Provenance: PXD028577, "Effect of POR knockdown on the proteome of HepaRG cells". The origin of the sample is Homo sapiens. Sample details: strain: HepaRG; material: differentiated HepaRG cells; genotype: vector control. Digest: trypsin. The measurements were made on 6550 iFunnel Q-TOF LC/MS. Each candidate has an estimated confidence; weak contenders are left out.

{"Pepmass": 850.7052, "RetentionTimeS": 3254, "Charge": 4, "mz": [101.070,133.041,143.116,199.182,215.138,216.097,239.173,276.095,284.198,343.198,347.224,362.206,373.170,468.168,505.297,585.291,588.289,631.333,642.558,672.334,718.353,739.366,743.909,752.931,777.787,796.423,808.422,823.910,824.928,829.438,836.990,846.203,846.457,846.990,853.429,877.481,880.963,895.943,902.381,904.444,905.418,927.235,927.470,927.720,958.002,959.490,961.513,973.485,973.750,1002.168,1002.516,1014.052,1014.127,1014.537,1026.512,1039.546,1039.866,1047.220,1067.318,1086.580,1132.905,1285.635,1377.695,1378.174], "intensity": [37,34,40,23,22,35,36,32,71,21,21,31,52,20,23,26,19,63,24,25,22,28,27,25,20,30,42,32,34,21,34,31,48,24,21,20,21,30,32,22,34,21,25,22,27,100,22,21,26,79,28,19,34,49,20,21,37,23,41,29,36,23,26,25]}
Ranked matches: {"GLLIQDAHFHQLLC[Carbamidomethyl]LLNSQIASVWHGTLSK": 0.60}
Peak identities: imm. Q (101.07), imm. C(cam) (133.04), a2 (143.12), b3 (284.20), y3 (347.22), y5 (505.30), b13(2+) (743.91), precursor-18(4+) (846.20), precursor-17(4+) (846.46), y16(2+) (877.48), y18(2+) (1014.05), y9 (1014.54), y27(3+) (1039.55)